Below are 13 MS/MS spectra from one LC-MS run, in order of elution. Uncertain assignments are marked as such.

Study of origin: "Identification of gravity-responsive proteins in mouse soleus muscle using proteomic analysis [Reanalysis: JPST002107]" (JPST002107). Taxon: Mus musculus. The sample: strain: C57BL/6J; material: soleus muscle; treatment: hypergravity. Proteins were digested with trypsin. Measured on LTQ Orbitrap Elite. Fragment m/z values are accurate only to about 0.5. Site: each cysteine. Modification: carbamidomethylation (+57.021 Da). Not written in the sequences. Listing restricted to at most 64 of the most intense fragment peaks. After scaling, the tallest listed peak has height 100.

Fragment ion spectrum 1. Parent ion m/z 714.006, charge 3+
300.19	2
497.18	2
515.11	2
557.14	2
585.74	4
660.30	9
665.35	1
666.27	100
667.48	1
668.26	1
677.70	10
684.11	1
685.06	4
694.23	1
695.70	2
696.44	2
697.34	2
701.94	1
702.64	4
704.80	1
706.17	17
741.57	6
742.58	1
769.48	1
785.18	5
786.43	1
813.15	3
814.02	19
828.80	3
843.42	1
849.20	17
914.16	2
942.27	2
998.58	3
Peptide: GSP[Oxidation]GEAGSAGP[Oxidation]AGPP[Oxidation]GLRGSP[Oxidation]GSR
How sure: 30%
Runners-up: something unlisted 70%
Annotation:
497.18	b6-H2O
557.14	y11^2
585.74	y12^2
666.27	y22^3
677.70	y14^2
706.17	y15^2
741.57	y16^2
785.18	y17^2
849.20	y19^2
942.27	y21^2

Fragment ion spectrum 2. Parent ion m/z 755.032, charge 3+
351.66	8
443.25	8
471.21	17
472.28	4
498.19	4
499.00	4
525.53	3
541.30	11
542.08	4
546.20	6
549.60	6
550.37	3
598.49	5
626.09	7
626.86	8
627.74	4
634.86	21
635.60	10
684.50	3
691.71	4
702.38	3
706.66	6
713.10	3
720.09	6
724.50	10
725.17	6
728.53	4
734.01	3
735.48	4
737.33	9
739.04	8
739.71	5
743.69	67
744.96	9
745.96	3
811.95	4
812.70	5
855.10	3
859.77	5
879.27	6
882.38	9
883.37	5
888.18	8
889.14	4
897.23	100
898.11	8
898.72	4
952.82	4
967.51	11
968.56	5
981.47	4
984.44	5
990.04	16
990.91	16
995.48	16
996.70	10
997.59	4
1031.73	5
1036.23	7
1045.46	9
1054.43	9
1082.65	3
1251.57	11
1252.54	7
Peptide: GARGEP[Oxidation]GPSGLP[Oxidation]GPP[Oxidation]GERGGP[Oxidation]GSR
How sure: 35%
Runners-up: something unlisted 65%
Annotation:
351.66	y7^2
471.21	b5
546.20	y6
634.86	y13^2
702.38	y7
811.95	y17^2
882.38	b10
883.37	b10 isotope
897.23	y19^2
967.51	a11
984.44	y10-NH3
990.04	y21^2
995.48	b11
1045.46	b23^2
1251.57	y13-NH3
1252.54	y13-NH3 isotope

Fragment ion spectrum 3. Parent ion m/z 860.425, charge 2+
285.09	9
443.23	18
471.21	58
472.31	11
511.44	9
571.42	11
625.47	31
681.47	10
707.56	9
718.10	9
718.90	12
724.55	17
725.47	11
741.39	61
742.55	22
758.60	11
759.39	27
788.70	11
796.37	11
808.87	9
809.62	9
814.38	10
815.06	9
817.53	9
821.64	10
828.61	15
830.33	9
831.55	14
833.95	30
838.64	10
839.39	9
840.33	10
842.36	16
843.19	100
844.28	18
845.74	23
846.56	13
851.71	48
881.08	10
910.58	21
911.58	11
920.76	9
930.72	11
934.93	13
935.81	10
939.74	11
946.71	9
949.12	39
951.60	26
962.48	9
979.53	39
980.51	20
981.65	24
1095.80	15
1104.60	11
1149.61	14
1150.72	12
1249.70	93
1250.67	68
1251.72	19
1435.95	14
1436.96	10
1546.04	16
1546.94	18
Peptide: GARGEPGPSGLP[Oxidation]GPP[Oxidation]GER
How sure: 70%
Runners-up: something unlisted 30%
Annotation:
285.09	b3
443.23	a5
471.21	b5
472.31	b5 isotope
571.42	y5
625.47	b7
741.39	y7
742.55	y7 isotope
809.62	b9
851.71	p-H2O^2
962.48	b11-NH3
979.53	b11
980.51	b11 isotope
1095.80	y11
1149.61	b13
1150.72	b13 isotope
1249.70	y13
1250.67	y13 isotope
1435.95	y15
1436.96	y15 isotope

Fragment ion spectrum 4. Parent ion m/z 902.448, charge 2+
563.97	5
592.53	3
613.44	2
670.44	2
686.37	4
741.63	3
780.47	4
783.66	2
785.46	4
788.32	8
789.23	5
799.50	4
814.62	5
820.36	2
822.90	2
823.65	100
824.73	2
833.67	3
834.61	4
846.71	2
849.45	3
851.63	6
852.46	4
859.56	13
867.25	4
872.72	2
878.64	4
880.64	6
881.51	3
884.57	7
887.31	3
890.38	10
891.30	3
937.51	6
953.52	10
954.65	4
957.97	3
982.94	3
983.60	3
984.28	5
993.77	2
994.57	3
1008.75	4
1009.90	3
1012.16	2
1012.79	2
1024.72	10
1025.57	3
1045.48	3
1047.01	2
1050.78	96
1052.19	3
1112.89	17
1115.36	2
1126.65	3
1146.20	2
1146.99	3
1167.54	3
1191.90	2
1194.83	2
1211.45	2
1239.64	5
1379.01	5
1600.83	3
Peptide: TGPP[Oxidation]GPSGIAGP[Oxidation]P[Oxidation]GPP[Oxidation]GAAGK
How sure: 30%
Runners-up: something unlisted 70%
Annotation:
592.53	b7-H2O
613.44	y7
670.44	y8
780.47	b9
783.66	y9
823.65	y19^2
833.67	b10-H2O
851.63	b10
852.46	b10 isotope
890.38	b11-H2O
891.30	b11-H2O isotope
953.52	y11
954.65	y11 isotope
1024.72	y12
1025.57	y12 isotope
1191.90	b14
1194.83	y14
1379.01	y16
1600.83	b19

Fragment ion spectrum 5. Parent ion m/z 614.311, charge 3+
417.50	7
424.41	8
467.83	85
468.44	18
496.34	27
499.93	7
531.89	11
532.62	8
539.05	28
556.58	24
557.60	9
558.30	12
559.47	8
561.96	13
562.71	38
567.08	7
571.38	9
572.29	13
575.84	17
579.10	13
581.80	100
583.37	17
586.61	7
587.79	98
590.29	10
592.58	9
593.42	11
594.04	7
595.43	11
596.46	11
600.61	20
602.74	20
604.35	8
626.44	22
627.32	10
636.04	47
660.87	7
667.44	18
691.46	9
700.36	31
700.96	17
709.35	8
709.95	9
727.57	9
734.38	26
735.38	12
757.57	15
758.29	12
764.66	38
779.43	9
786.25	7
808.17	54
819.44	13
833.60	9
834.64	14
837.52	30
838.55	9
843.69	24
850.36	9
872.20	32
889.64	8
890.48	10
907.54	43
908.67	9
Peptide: VGPP[Oxidation]GPSGNAGPP[Oxidation]GPP[Oxidation]GPVGK
How sure: 30%
Runners-up: something unlisted 70%
Annotation:
424.41	b5
467.83	y10^2
496.34	y11^2
531.89	y12^2
587.79	b14^2
660.87	y15^2
667.44	y7
709.35	y16^2
779.43	b9
819.44	b19^2 or y9-H2O
837.52	y9
838.55	y9 isotope
850.36	b10
907.54	b11
908.67	b11 isotope

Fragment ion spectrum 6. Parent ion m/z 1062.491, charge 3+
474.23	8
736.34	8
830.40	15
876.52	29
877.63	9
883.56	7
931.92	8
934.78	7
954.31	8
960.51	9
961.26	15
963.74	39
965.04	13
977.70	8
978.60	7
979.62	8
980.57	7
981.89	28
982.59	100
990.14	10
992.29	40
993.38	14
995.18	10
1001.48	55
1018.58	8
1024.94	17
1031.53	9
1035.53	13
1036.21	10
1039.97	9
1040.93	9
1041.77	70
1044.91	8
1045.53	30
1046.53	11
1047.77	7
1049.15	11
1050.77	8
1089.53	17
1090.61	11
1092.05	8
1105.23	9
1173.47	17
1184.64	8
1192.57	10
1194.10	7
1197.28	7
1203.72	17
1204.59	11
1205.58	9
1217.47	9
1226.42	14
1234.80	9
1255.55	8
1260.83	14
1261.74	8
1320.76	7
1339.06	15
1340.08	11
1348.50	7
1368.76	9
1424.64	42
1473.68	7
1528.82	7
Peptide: GGAGPP[Oxidation]GPEGGKGPAGPP[Oxidation]GPP[Oxidation]GASGSP[Oxidation]GLQGM[Oxidation]P[Oxidation]GER
How sure: 35%
Runners-up: something unlisted 65%
Annotation:
474.23	y4
736.34	b9
960.51	b12-H2O
963.74	y20^2
992.29	y21^2
1024.94	y34^3
1035.53	b13
1049.15	b26^2
1089.53	y10
1090.61	y10 isotope
1197.28	y26^2
1203.72	b15
1204.59	b15 isotope
1260.83	b16
1261.74	b16 isotope
1320.76	y13
1339.06	y29^2

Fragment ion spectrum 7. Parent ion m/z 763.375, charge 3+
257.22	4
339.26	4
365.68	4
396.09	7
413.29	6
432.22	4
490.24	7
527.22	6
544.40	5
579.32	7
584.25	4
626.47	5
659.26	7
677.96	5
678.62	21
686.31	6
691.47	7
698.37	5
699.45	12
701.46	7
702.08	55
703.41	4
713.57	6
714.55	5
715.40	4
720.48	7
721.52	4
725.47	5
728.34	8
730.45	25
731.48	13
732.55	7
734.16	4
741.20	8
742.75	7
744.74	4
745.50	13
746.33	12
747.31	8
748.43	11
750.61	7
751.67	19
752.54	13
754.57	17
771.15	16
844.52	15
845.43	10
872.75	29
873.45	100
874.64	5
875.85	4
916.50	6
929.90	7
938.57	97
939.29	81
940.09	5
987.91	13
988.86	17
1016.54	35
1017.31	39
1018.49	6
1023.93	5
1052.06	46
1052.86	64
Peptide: GQAGVMGFP[Oxidation]GPKGTAGEP[Oxidation]GKAGER
How sure: 70%
Runners-up: something unlisted 30%
Annotation:
257.22	b3
413.29	b5
432.22	y4
544.40	b6
702.08	y22^3
730.45	y7
731.48	y7 isotope
748.43	b8
771.15	y16^2 or b17-H2O^2
844.52	y17^2 or b9-NH3
916.50	y9
938.57	y19^2
987.91	y20^2
1016.54	y21^2
1052.06	y22^2

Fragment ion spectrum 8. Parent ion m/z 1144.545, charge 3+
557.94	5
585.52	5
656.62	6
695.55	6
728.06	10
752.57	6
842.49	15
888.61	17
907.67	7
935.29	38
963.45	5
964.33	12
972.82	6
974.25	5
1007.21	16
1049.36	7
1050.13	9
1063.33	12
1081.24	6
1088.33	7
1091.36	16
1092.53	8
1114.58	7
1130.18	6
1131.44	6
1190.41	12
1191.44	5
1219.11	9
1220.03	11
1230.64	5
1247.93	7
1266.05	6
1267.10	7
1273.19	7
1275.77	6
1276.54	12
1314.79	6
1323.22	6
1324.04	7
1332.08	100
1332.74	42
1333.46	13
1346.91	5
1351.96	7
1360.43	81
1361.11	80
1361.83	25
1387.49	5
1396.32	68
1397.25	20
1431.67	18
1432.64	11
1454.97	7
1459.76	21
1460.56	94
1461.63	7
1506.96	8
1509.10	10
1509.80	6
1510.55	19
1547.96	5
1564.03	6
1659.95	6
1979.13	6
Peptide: not identified

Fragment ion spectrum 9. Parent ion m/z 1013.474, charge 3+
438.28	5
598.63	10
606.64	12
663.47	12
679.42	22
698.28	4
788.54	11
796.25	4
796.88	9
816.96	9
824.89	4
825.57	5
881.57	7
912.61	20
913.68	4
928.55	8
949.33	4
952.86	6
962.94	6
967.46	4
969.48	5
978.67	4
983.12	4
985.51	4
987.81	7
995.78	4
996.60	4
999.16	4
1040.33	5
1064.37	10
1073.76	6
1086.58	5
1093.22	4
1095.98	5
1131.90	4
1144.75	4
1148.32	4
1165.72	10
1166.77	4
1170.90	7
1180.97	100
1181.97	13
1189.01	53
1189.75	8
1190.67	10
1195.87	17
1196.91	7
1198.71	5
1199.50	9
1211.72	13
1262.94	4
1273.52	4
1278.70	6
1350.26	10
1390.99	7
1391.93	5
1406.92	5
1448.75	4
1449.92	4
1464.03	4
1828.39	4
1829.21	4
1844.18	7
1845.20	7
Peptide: GLPGP[Oxidation]P[Oxidation]GAPGP[Oxidation]QGFQGPPGEPGEPGGSGPMGPR
How sure: 20%
Runners-up: GLP[Oxidation]GP[Oxidation]PGAPGP[Oxidation]QGFQGPPGEPGEPGGSGPMGPR 10%; GLPGP[Oxidation]PGAP[Oxidation]GP[Oxidation]QGFQGPPGEPGEPGGSGPMGPR 5%; something unlisted 65%
Localization is not certain.
Annotation (best match):
438.28	b5
598.63	y13^2
679.42	b8
788.54	y17^2
816.96	y18^2
912.61	y10
928.55	b11-H2O
983.12	y21^2
1064.37	b23^2
1131.90	b13
1180.97	y25^2
1195.87	y13
1196.91	y13 isotope
1278.70	b14
1406.92	b15
1464.03	b16
1844.18	b20
1845.20	b20 isotope

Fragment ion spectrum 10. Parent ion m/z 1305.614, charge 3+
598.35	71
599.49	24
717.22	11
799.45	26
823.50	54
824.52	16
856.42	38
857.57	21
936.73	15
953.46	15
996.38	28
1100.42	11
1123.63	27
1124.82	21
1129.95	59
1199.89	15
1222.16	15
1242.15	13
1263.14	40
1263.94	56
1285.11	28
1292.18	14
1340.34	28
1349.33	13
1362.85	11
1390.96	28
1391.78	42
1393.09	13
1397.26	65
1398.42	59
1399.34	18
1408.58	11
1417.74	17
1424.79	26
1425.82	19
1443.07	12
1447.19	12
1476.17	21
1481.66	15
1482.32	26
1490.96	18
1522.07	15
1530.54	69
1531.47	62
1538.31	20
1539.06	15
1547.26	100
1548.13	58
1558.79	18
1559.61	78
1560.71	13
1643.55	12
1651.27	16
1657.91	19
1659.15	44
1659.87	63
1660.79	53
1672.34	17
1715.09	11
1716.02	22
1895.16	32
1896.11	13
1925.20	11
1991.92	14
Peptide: GRTGDSGPAGPP[Oxidation]GPP[Oxidation]GPP[Oxidation]GP[Oxidation]PGPPSGGYDFSFLPQPPQEK
How sure: 20%
Runners-up: GRTGDSGPAGPP[Oxidation]GP[Oxidation]P[Oxidation]GPPGPP[Oxidation]GPPSGGYDFSFLPQPPQEK 5%; GRTGDSGPAGPP[Oxidation]GPP[Oxidation]GPPGP[Oxidation]P[Oxidation]GPPSGGYDFSFLPQPPQEK 5%; something unlisted 70%
Localization is not certain.
Annotation (best match):
598.35	y5
599.49	y5 isotope
717.22	y12^2
799.45	b9
823.50	y7
824.52	y7 isotope
856.42	b10
857.57	b10 isotope
953.46	b11
1129.95	y21^2
1242.15	b28^2
1263.14	y24^2
1530.54	y30^2
1558.79	y31^2
1657.91	b19
1659.15	b35^2
1715.09	y35^2

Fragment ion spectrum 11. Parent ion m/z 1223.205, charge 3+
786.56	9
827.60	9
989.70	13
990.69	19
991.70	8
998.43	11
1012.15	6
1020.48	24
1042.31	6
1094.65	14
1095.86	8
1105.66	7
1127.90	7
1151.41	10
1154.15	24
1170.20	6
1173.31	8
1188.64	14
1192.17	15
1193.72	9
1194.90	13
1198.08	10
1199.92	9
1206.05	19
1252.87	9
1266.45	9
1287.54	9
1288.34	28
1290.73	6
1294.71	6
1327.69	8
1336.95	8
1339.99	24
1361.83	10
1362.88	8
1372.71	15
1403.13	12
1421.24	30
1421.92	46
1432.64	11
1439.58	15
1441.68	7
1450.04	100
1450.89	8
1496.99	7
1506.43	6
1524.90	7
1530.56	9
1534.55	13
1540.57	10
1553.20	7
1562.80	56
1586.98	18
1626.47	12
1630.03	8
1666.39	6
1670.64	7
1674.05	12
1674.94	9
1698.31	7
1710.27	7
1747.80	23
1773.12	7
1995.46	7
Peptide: GSQGSQGPAGPP[Oxidation]GPP[Oxidation]GPP[Oxidation]GPP[Oxidation]GVSGGGYDFGFEGDFYR
How sure: 35%
Runners-up: something unlisted 65%
Annotation:
786.56	y6
827.60	b10
990.69	y8
991.70	y8 isotope
998.43	b23^2
1020.48	y19^2 or b12-NH3
1094.65	b13
1105.66	y21^2
1154.15	y22^2
1199.92	b28-H2O^2
1252.87	y10
1266.45	b29^2
1339.99	b30^2
1361.83	b16
1362.88	b16 isotope
1372.71	y27^2
1421.24	y28^2
1450.04	y29^2
1506.43	b33^2
1524.90	y31-H2O^2
1586.98	y14
1626.47	y33^2
1674.05	y15
1674.94	y15 isotope
1698.31	y35^2
1773.12	y16

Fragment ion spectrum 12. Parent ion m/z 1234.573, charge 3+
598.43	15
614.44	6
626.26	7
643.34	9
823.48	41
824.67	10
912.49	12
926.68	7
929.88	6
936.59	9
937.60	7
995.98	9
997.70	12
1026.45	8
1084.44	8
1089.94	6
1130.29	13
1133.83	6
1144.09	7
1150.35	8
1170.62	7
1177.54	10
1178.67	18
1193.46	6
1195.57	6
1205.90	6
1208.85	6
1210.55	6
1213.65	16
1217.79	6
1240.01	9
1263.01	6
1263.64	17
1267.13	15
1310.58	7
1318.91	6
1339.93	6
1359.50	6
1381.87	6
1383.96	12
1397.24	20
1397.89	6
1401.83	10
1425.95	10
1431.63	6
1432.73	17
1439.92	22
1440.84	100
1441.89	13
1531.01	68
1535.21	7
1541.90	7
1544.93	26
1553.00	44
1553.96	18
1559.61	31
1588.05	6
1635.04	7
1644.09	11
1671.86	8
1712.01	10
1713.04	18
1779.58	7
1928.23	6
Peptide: TGDSGPAGP[Oxidation]P[Oxidation]GPPGPP[Oxidation]GPP[Oxidation]GPPSGGYDFSFLPQPPQEK
How sure: 20%
Runners-up: TGDSGPAGPP[Oxidation]GPP[Oxidation]GP[Oxidation]P[Oxidation]GPPGPPSGGYDFSFLPQPPQEK 5%; something unlisted 75%
Localization is not certain.
Annotation (best match):
598.43	y5
643.34	b8
823.48	y7
824.67	y7 isotope
936.59	y8
937.60	y8 isotope
995.98	y18^2
1170.62	y10
1177.54	b14
1263.01	y24^2
1383.96	b30^2
1432.73	y12
1439.92	b31^2
1541.90	b18
1553.00	b33^2
1712.01	b20

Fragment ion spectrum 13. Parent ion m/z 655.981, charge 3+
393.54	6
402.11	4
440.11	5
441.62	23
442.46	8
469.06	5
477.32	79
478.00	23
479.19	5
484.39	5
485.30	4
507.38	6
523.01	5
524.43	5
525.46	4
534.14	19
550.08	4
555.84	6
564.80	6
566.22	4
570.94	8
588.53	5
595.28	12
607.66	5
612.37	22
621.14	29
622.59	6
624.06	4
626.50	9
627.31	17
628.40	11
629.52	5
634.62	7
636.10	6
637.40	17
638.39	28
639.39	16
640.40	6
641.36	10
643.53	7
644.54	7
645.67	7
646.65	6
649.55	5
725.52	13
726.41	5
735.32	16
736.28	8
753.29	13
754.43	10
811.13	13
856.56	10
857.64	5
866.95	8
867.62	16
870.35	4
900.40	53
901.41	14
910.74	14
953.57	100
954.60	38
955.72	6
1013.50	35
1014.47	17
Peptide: M[Oxidation]MD[Dehydrated]FETFLPMLQHISK
How sure: 35%
Runners-up: MM[Oxidation]D[Dehydrated]FETFLPMLQHISK 25%; MM[Oxidation]DFE[Dehydrated]TFLPMLQHISK 15%; MM[Oxidation]DFET[Dehydrated]FLPMLQHISK 10%
Localization is not certain.
Annotation (best match):
477.32	y8^2
484.39	y4
507.38	b8^2
534.14	y9^2
555.84	b9^2
612.37	y5
725.52	y6
726.41	y6 isotope
735.32	b6-H2O
736.28	b6-H2O isotope
753.29	b6
856.56	y7
857.64	y7 isotope
866.95	b14^2
900.40	b7
901.41	b7 isotope
910.74	b15^2
953.57	y8
954.60	y8 isotope
1013.50	b8
1014.47	b8 isotope